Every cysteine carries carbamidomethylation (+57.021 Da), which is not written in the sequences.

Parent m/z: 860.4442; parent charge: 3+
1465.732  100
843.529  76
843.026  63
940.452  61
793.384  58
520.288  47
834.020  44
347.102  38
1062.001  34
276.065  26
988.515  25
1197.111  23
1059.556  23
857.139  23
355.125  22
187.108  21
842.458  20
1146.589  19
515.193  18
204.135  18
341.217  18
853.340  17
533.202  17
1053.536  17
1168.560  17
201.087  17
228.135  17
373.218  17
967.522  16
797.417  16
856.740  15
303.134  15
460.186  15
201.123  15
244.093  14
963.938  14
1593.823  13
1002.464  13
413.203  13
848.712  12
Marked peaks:
  187.108 b2
  201.123 int SL
  228.135 int LN
  276.065 int CD
  341.217 int ILN
  347.102 int CDA
  373.218 y3
  413.203 int PSLD
  460.186 int CDAI
  515.193 b5-H2O
  520.288 y4
  533.202 b5
  793.384 y7
  797.417 y14++
  940.452 y8
  967.522 y17++
  1053.536 y9
  1168.560 y10
  1197.111 y21++
  1465.732 y13
  1593.823 y14
Sequences that fit: {"SVCDAILNLKPSLDIFGTDFPTR": "99%"}
Chemical formula: C115H183N29O36S | Calculated monoisotopic mass: 2578.3101 Da | Matched intensity: 55% | Bonds covered: 11 of 22 | Organism: Synechocystis sp. | Neutral mass: 2578.311 Da

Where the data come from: The analysed material came from Synechocystis sp. PCC 6803 substr. GT-I. Sample conditions: strain: PCC 6803 substrain GT-I; material: cells; medium: BG-11; setting: turbidostat photobioreactor, artificial day-night light regime, 7% CO2. The digestion used trypsin. Acquisition details: instrument Q Exactive HF, fragmentation HCD.